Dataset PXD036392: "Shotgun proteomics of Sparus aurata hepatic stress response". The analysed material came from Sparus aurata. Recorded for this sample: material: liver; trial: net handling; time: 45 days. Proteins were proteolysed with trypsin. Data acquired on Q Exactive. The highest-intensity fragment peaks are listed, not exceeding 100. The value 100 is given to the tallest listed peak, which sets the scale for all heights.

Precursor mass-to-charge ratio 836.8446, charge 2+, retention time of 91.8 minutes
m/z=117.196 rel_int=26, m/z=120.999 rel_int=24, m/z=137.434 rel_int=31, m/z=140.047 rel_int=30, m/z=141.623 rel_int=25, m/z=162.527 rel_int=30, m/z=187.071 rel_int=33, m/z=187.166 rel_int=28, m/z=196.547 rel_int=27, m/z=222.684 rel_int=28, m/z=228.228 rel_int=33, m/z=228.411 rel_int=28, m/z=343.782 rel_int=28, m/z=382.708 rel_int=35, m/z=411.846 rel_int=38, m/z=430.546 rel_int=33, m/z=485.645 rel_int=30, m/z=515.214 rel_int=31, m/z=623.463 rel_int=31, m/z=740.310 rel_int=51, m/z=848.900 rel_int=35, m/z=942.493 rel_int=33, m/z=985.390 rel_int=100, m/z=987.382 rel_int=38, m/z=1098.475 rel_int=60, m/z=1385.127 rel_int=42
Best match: DADC[Carbamidomethyl]LLMNYGDEEK, 0.90
PTMs: carbamidomethylation on C4; Formula: C68H105N17O28S2
Assigned peaks: b2 187.071 | y6 740.310 | y8 985.390 | y9 1098.475